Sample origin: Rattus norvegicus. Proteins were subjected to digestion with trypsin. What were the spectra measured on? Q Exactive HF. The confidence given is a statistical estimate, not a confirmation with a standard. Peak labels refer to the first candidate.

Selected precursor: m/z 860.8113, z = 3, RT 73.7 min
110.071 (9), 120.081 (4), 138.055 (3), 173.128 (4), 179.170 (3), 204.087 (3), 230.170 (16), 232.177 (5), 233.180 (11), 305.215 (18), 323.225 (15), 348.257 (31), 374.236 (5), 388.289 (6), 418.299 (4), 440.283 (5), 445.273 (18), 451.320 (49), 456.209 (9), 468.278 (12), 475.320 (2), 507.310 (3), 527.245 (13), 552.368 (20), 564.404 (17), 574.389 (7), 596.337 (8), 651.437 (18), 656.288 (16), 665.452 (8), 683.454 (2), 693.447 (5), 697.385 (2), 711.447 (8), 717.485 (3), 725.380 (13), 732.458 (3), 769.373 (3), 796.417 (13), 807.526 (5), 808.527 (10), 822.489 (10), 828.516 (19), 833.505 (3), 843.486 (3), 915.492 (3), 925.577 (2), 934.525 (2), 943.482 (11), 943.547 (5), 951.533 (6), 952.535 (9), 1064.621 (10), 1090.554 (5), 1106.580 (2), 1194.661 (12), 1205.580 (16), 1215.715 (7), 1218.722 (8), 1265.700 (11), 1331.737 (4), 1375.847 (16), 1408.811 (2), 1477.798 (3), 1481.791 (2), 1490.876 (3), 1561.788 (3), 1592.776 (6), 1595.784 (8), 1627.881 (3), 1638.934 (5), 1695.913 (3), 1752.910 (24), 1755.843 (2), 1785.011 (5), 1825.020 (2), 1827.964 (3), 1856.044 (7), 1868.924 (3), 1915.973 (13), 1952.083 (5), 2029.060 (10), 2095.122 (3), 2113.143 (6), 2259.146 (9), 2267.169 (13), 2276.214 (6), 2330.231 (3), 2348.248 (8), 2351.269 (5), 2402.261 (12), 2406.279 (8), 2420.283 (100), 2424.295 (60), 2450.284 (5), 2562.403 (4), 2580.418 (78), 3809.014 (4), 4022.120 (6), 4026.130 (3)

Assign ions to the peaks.
2580.418 = prec; 451.320 = y1; 1752.910 = b9; 552.368 = y2; 828.516 = y4; 305.215 = cleaved tag; 1205.580 = b7; 1375.847 = y6; 725.380 = b3; 796.417 = b4; 1915.973 = b10; 468.278 = b1; 943.482 = b5; 2029.060 = b11; 665.452 = y3; 596.337 = b2; 1856.044 = y10; 2113.143 = y12; 440.283 = a1; 1785.011 = y9; 1090.554 = b6; 943.547 = y5; 120.081 = imm(F); 2095.122 = y12-H2O; 1490.876 = y7; 915.492 = a5; 697.385 = a3

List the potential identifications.
(tmtpro)-YQEAFFDK(tmtpro)DYITK(tmtpro)
Match probability: 99%

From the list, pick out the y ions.
y1, y2, y3, y4, y5, y6, y7, y9, y10 and y12.

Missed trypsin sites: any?
1, located after K8.

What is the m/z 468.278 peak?
Peak at m/z 468.278, assigned b1: the first residue (Y), charge 1+.

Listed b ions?
b1, b2, b3, b4, b5, b6, b7, b9, b10 and b11.